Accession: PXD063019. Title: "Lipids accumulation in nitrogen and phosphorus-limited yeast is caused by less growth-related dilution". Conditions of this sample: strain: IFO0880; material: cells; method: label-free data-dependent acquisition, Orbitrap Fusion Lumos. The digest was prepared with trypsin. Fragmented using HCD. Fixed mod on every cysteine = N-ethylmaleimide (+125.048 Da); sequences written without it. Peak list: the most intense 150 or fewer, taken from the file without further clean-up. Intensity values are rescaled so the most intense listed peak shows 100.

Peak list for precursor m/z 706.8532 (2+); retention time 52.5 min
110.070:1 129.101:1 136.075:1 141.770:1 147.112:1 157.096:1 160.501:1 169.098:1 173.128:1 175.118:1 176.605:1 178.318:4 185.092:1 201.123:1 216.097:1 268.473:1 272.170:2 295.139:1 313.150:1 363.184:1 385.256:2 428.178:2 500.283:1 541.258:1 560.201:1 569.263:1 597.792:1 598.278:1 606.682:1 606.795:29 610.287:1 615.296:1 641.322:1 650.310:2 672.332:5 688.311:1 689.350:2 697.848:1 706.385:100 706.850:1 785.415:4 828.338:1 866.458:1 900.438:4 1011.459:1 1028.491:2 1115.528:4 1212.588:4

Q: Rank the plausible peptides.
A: LSPSQDLGDDLPR
Match probability: 0.99
Lower-ranked matches: none in contention

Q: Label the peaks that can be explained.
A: [(175.118, "y1"), (272.170, "y2"), (385.256, "y3"), (500.283, "y4"), (672.332, "y6"), (785.415, "y7"), (900.438, "y8"), (1028.491, "y9"), (1115.528, "y10"), (1212.588, "y11"), (606.795, "y11^2"), (650.310, "y12^2"), (201.123, "b2"), (598.278, "y5-17"), (1011.459, "y9-17"), (597.792, "y11-18^2"), (610.287, "b6-18"), (173.128, "a2"), (697.848, "precursor-18^2"), (706.850, "precursor^2"), (157.096, "int SP-28"), (185.092, "int SP"), (216.097, "int SQ"), (295.139, "int PSQ-18"), (313.150, "int PSQ"), (428.178, "int PSQD"), (541.258, "int PSQDL")]

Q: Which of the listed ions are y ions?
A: y1, y2, y3, y4, y6, y7, y8, y9, y10, y11 and y12.